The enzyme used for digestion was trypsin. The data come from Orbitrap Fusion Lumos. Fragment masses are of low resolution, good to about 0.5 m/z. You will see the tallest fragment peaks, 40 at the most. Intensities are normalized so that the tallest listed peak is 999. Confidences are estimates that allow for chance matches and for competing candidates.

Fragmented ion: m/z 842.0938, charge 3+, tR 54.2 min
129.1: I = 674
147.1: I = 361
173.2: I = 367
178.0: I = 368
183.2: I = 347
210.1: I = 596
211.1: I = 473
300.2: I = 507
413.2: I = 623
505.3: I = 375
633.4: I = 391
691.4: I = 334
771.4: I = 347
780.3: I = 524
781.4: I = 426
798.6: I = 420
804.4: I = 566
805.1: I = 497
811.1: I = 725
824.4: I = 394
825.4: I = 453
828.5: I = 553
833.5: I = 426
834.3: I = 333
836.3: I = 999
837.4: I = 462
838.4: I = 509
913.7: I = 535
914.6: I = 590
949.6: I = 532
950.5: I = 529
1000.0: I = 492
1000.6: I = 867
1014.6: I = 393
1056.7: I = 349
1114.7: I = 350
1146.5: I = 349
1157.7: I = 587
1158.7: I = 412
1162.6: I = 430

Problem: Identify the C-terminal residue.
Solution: Lysine (K)

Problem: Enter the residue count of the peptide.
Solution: Length: 24 residues.

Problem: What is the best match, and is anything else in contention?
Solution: LPSDITAGVELNDGQWHSVSLSAK
Certainty: almost certain

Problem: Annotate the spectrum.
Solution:
ion	m/z
y1-H2O	129.1
b4	413.2
y22 2+	1157.7
y8	828.5
y18 2+	949.6
y19 2+	1000.0
y9	1014.6
y18 3+	633.4
y5	505.3
y1	147.1
y20 2+	1056.7
a2	183.2
y14 2+	771.4
y7	691.4

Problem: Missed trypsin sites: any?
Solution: Count: 0.

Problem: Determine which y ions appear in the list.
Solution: y1, y5, y7, y8, y9, y14, y18, y19, y20 and y22.

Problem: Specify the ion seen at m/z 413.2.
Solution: The signal at m/z 413.2 corresponds to b4, namely the first 4 residues (LPSD), charge 1+.

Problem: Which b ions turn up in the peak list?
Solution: b4.